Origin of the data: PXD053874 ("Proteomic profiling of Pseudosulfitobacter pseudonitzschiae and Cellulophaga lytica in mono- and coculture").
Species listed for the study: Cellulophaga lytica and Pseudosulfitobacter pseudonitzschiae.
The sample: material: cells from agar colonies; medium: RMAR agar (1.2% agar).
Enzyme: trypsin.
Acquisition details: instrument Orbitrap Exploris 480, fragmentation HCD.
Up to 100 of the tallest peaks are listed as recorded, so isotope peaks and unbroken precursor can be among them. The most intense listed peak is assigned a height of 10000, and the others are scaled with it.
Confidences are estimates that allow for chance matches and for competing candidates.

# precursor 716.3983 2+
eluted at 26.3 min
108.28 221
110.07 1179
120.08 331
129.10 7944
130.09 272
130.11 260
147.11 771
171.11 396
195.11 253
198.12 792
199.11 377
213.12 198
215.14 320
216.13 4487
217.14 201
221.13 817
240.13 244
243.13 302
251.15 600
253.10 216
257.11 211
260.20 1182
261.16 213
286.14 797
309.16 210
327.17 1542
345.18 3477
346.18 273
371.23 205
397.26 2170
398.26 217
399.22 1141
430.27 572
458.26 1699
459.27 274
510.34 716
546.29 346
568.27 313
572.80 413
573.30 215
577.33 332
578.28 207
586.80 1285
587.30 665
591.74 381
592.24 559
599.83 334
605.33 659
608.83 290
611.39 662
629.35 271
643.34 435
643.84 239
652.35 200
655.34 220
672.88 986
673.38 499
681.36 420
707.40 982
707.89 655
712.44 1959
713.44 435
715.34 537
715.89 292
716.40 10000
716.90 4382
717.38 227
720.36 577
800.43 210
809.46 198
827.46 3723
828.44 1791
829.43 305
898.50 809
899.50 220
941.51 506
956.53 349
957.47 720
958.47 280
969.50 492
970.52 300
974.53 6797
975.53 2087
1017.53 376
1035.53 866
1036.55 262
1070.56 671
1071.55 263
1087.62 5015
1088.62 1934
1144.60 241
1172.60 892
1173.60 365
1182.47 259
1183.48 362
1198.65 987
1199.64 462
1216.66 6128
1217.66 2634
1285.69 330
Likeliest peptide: SKELFDTTLHLK
Certainty: 99%
Modified residues: none
Formula: C65H106N16O20
Theoretical neutral mass: 1430.7769 Da
Share of listed intensity explained: 84%
Cleavages seen: 11 of 11
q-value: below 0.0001
Taxon: Cellulophaga lytica
Precursor neutral mass: 1430.782 Da
Fragment annotation: 147.11: y1; 260.20: y2; 397.26: y3; 510.34: y4; 611.39: y5; 712.44: y6; 827.46: y7; 974.53: y8; 1087.62: y9; 1216.66: y10; 608.83: y10++; 672.88: y11++; 216.13: b2; 345.18: b3; 458.26: b4; 605.33: b5; 720.36: b6; 1035.53: b9; 1172.60: b10; 586.80: b10++; 1285.69: b11; 643.34: b11++; 129.10: y1-H2O; 130.09: y1-NH3; 956.53: y8-H2O; 1198.65: y10-H2O; 599.83: y10-H2O++; 198.12: b2-H2O; 199.11: b2-NH3; 327.17: b3-H2O; 1017.53: b9-H2O; 430.27: a4; 577.33: a5; 1144.60: a10; 707.40: parent-H2O++; 716.40: parent++; 215.14: internal-TL; 243.13: internal-EL; 251.15: internal-LH; 371.23: internal-KEL; 110.07: immonium H; 120.08: immonium F; 130.11: y1-H2O isotope; 217.14: b2 isotope; 346.18: b3 isotope; 398.26: y3 isotope; 459.27: b4 isotope; 587.30: b10++ isotope; 643.84: b11++ isotope; 673.38: y11++ isotope; 707.89: parent-H2O++ isotope; 713.44: y6 isotope; 716.90: parent++ isotope; 975.53: y8 isotope; 1088.62: y9 isotope; 1173.60: b10 isotope; 1199.64: y10-H2O isotope; 1217.66: y10 isotope